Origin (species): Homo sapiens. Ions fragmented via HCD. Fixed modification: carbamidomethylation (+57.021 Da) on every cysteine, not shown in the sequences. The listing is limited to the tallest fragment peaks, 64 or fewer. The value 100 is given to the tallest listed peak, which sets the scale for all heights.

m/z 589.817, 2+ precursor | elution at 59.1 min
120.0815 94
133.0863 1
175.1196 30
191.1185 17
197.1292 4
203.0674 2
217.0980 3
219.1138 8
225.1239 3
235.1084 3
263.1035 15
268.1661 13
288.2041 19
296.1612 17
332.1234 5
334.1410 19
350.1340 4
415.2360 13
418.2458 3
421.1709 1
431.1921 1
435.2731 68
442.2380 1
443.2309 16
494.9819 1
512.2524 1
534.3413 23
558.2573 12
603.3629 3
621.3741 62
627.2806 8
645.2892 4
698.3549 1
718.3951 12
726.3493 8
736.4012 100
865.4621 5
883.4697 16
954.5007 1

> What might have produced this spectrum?
(pyro)-QLAFDSVFLR, probability 0.99

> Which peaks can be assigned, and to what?
immonium F (120.0815) | y_1 (175.1196) | internal AF-CO (191.1185) | a_2 (197.1292) | internal DS (203.0674) | internal AF (219.1138) | b_2 (225.1239) | internal FD-CO (235.1084) | internal FD (263.1035) | a_3 (268.1661) | y_2 (288.2041) | b_3 (296.1612) | internal FDS-H2O (332.1234) | internal AFD (334.1410) | internal FDS (350.1340) | a_4 (415.2360) | y_3-NH3 (418.2458) | internal AFDS (421.1709) | y_3 (435.2731) | y_7++ (442.2380) | b_4 (443.2309) | y_4 (534.3413) | b_5 (558.2573) | y_5-H2O (603.3629) | y_5 (621.3741) | b_6-H2O (627.2806) | b_6 (645.2892) | y_6-H2O (718.3951) | b_7-H2O (726.3493) | y_6 (736.4012) | y_7-H2O (865.4621) | y_7 (883.4697) | y_8 (954.5007)

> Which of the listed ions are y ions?
y1, y2, y3, y4, y5, y6, y7 and y8.

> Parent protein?
Conserved oligomeric Golgi complex subunit 7 (COG7, P83436), residues 580 to 589.

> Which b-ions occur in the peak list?
b2, b3, b4, b5 and b6.